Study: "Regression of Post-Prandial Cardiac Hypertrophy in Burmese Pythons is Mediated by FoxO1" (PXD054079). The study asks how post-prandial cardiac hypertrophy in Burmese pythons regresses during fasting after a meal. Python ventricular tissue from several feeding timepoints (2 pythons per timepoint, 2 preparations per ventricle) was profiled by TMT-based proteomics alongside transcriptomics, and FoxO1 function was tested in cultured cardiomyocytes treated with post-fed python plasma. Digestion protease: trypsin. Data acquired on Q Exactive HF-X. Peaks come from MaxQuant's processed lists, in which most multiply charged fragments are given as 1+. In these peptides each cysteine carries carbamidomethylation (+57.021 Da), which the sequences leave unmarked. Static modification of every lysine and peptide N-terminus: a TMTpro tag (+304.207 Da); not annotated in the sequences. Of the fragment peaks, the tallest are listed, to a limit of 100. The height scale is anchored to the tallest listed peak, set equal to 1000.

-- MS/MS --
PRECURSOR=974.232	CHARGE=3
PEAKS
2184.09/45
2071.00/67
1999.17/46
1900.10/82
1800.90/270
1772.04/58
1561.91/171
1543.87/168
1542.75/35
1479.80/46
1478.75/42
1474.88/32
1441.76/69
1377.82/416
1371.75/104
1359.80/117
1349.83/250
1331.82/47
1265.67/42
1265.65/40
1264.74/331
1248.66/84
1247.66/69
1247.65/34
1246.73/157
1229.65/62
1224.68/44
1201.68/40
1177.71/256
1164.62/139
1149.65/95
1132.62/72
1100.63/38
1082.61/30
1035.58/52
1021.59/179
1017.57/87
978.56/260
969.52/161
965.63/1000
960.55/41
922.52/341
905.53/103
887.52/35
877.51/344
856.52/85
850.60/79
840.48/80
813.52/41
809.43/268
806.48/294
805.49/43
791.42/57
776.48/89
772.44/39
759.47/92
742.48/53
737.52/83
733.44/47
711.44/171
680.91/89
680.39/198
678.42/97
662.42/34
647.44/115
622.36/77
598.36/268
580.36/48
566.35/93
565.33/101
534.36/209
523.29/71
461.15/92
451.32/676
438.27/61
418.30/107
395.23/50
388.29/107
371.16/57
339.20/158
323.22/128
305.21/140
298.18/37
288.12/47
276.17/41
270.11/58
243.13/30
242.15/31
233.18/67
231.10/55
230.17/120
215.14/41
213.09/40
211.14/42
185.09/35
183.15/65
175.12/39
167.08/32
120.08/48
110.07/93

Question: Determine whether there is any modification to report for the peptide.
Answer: None.

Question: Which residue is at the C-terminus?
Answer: Lysine, symbol K.

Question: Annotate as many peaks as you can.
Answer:
167.08: int. PS-H2O
183.15: int. IP-CO
185.09: int. PS
211.14: int. IP
213.09: int. DP
215.14: int. IE-CO
242.15: int. IQ
243.13: int. IE
298.18: int. SIP
305.21: whole tag
339.20: int. PIQ
395.23: int. IPSP
438.27: int. PIQV
451.32: y1
523.29: int. PSPIQ
566.35: y2
622.36: int. PSPIQV
680.39: y3
737.52: b1
772.44: y11++
791.42: y4-H2O
809.43: y4
850.60: b2
877.51: b11-H2O++
922.52: y5
965.63: b3
969.52: y15-H2O++
1021.59: y6
1132.62: y7-NH3
1149.65: y7
1177.71: b5
1246.73: b6-H2O
1264.74: b6
1349.83: a7
1377.82: b7
1474.88: b8
1543.87: y11
1561.91: b9
1772.04: b11
1900.10: b12
1999.17: b13

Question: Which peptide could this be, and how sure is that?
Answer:
* KLDPDSIPSPIQVIENDK | secure

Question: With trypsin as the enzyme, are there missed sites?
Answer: 1 in total, after K1.

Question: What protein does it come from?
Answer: Protein transport protein Sec24D (SEC24D, A0A9F2R692), residues 120 to 137.

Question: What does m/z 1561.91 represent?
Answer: The peak at m/z 1561.91 is b9: the first 9 residues (KLDPDSIPS), charge 1+.

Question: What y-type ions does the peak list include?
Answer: y1, y2, y3, y4, y5, y6, y7 and y11.